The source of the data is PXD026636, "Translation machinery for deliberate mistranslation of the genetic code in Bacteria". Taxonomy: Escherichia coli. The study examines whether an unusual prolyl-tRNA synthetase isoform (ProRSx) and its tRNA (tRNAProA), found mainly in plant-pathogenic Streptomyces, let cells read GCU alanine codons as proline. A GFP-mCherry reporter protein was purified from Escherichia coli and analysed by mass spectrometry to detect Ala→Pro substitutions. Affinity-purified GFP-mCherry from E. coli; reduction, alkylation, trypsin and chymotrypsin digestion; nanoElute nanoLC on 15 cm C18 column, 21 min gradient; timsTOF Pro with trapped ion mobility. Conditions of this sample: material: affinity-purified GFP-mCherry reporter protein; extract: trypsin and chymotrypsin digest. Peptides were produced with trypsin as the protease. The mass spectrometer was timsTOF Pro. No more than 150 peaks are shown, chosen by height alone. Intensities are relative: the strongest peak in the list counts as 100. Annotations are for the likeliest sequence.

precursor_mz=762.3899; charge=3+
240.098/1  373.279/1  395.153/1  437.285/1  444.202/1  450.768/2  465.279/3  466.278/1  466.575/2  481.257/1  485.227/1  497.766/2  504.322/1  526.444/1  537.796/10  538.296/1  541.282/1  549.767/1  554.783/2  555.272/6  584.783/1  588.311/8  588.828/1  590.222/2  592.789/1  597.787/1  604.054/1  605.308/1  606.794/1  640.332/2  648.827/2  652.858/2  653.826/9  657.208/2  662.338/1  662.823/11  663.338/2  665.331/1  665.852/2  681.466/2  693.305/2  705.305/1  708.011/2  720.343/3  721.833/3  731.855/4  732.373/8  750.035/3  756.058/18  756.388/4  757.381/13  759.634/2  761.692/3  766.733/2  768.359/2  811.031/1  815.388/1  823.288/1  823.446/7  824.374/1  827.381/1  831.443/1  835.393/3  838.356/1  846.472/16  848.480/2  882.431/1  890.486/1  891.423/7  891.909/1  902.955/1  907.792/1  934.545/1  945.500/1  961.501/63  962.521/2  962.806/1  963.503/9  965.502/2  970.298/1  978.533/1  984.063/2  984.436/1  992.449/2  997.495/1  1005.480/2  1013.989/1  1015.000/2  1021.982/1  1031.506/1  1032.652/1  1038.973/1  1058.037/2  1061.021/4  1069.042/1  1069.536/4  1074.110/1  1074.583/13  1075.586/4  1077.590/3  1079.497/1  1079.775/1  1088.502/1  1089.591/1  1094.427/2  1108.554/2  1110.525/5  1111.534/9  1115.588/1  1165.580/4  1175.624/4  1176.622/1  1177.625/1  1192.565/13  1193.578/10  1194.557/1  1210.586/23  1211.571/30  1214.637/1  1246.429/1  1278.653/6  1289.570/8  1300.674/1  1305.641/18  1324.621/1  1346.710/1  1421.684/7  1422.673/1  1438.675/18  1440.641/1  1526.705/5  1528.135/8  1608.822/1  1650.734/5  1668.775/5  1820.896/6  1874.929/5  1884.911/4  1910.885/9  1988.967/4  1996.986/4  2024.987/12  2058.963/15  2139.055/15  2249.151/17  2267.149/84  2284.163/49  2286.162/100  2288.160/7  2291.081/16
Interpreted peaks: 961.501 is y9; 481.257 is y9 2+; 1074.583 is y10; 537.796 is y10 2+; 1324.621 is b12; 757.381 is y14-NH3 2+; 538.296 is y10 2+ isotope; 1075.586 is y10 isotope
Assignment: GVQDIQNDVNQLADSLESVLK (40%)
Measured neutral mass: 2284.148 Da